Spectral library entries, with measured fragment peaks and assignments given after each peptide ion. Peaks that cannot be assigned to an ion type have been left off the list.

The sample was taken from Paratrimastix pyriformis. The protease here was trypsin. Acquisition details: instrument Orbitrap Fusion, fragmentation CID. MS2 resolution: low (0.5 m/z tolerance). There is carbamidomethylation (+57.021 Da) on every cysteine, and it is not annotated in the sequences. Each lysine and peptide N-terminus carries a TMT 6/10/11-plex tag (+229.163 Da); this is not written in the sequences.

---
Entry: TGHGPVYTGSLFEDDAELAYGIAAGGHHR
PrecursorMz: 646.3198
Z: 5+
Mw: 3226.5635
mass_to_charge: [471.52, 520.10, 525.27, 550.66, 555.63, 582.37, 593.78, 611.84, 676.68, 712.00, 724.33, 769.83, 778.31, 827.00, 903.75, 965.12, 1003.79]
int: [24, 44, 6, 37, 61, 6, 48, 38, 78, 39, 99, 49, 4, 100, 19, 33, 17]
ion: ["b7²⁺", "y10²⁺", "b3", "b9²⁺", "y11²⁺", "b4", "b10²⁺", "y12²⁺", "y13²⁺", "y14²⁺", "b12²⁺", "y15²⁺", "b6", "y16²⁺", "b15²⁺", "y18²⁺", "b17²⁺"]
Estimated confidence: secure

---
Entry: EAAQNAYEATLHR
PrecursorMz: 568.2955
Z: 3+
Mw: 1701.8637
mass_to_charge: [175.16, 312.23, 359.22, 363.88, 372.38, 407.89, 425.27, 426.29, 430.26, 431.28, 445.48, 480.86, 489.46, 501.24, 502.27, 526.35, 527.31, 545.21, 553.94, 562.55, 579.36, 597.31, 598.31, 629.32, 630.70, 726.39, 743.30, 744.46, 765.31, 814.35, 815.51, 889.43, 960.39, 961.41, 977.45, 1074.65, 1106.58]
int: [7, 16, 4, 19, 75, 100, 19, 4, 15, 3, 32, 21, 21, 41, 11, 32, 10, 10, 13, 21, 3, 56, 20, 48, 32, 71, 29, 16, 24, 60, 35, 46, 9, 5, 7, 3, 3]
ion: ["y1", "y2", "b1", "y6²⁺", "b5²⁺", "b6²⁺", "y3", "y3+i", "b2", "b2+i", "y7²⁺", "y8²⁺", "b7²⁺", "b3", "b3+i", "y4", "y4+i", "b8-H2O²⁺ or b8-NH3²⁺", "b8²⁺", "prec-H2O³⁺", "y5-H2O", "y5", "y5+i", "b4", "b10-H2O²⁺", "y6", "b5", "b5+i", "b12²⁺", "b6", "b6+i", "y7", "y8", "y8+i", "b7", "y9", "b8"]
Estimated confidence: secure

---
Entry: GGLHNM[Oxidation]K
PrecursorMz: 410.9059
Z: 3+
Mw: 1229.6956
mass_to_charge: [297.73, 354.72, 376.25, 377.21, 387.73, 405.17, 428.35, 457.23, 458.25, 523.25, 594.32, 637.31]
int: [40, 46, 23, 3, 13, 100, 15, 39, 5, 12, 25, 16]
ion: ["b4²⁺", "b5²⁺", "y1", "y1+i", "y4²⁺", "prec-H2O³⁺", "b6²⁺", "b3", "b3+i", "y2", "b4", "y3"]
Estimated confidence: secure

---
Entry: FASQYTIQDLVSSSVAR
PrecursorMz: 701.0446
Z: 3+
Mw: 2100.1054
mass_to_charge: [246.09, 345.14, 432.14, 433.19, 448.11, 519.06, 520.17, 606.30, 607.25, 638.37, 642.47, 663.15, 664.16, 748.57, 792.01, 826.50, 827.34, 919.69, 927.34, 933.34, 964.28, 1040.53, 1041.67, 1061.60]
int: [11, 26, 60, 12, 8, 52, 19, 82, 22, 12, 50, 18, 9, 100, 72, 61, 62, 41, 12, 12, 30, 23, 15, 10]
ion: ["y2", "y3", "y4", "y4+i", "b2", "y5", "y5+i", "y6", "y6+i", "y12²⁺", "b9²⁺", "b4", "b4+i", "b11²⁺", "b12²⁺", "b5 or b13-H2O²⁺", "y15²⁺", "b15-H2O²⁺", "b6", "y9", "b16²⁺", "b7", "b7+i", "y10"]
Estimated confidence: secure

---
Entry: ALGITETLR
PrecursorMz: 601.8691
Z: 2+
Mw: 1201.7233
mass_to_charge: [175.14, 273.29, 288.26, 301.23, 372.18, 386.34, 389.23, 390.18, 414.30, 471.40, 472.37, 501.27, 518.25, 584.27, 585.30, 592.81, 619.33, 667.40, 685.36, 732.27, 786.43, 789.39, 796.53, 814.47, 815.34, 897.45, 902.57, 915.47, 1000.60, 1010.68, 1028.58, 1029.56]
int: [22, 23, 5, 62, 8, 15, 74, 3, 44, 30, 10, 3, 6, 73, 4, 88, 19, 9, 35, 13, 9, 86, 16, 100, 4, 26, 77, 70, 4, 28, 31, 6]
ion: ["y1", "a1", "y2", "b1", "y3-NH3", "a2 or y7-H2O²⁺", "y3", "y3+i", "b2", "b3", "b3+i", "y4-NH3", "y4", "b4", "b4+i", "prec-H2O²⁺", "y5", "b5-H2O", "b5", "y6", "a6", "y7", "b6-H2O", "b6", "b6+i", "b7-H2O", "y8", "b7", "a8", "b8-H2O", "b8", "b8+i"]
Estimated confidence: secure